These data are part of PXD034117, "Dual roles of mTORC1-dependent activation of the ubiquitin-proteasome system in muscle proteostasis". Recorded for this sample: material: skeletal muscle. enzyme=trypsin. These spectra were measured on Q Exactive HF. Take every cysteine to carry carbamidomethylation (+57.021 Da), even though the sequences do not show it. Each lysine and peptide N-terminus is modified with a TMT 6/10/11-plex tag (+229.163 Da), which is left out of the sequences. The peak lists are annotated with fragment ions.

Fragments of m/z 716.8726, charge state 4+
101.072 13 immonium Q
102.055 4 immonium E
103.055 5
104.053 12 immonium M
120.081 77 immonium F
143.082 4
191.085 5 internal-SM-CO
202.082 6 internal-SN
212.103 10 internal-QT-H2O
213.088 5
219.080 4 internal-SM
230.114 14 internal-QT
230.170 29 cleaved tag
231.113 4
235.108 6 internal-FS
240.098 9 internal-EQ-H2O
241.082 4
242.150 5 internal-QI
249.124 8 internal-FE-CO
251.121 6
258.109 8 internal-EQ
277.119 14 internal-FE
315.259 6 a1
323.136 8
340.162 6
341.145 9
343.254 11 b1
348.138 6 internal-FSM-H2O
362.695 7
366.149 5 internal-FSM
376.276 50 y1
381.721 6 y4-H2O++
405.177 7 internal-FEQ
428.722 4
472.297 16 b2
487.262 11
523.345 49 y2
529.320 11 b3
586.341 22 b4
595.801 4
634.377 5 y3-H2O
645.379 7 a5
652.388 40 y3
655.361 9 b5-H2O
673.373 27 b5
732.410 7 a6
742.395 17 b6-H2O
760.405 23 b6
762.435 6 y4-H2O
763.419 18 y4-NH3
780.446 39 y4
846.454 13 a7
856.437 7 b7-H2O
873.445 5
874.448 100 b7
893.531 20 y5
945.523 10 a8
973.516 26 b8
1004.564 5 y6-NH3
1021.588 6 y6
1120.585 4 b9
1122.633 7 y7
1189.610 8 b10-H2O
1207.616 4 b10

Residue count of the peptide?
Its length is 21 residues.

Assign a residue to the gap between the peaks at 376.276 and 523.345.
They sit 147.069 apart, and that matches phenylalanine (F) (residue mass 147.068).

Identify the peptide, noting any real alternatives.
IEGGSSNVFSMFEQTQIQEFK
How sure: 99%
Could also be: none found

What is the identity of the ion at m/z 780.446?
m/z 780.446 is labelled y4, which refers to the last 4 residues (QEFK), charge 1+.

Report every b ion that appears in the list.
b1, b2, b3, b4, b5, b6, b7, b8, b9 and b10.